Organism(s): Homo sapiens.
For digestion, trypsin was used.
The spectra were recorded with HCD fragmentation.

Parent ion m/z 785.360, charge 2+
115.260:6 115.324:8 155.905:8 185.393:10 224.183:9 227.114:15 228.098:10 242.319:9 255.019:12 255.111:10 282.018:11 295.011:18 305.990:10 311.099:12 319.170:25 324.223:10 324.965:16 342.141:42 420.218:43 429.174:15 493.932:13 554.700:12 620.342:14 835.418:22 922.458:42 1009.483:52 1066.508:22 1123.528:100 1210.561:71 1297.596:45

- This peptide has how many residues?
  18 residues.

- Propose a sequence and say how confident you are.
  GGGTSSGGSSTNSLTGSR
Certainty: confident

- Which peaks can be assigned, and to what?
    255.11 b4-H2O
  319.17 y3
  342.14 b5-H2O
  420.22 y4
  429.17 b6-H2O
  620.34 y6
  835.42 y8
  922.46 y9
  1009.48 y10
  1066.51 y11
  1123.53 y12
  1210.56 y13
  1297.60 y14

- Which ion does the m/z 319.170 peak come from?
  m/z 319.170 is due to y3, that is, the last 3 residues (GSR), charge 1+.

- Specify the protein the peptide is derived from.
  Early estrogen-induced gene 1 protein (EEIG1, Q5T9C2), residues 177 to 194.

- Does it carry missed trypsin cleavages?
  None.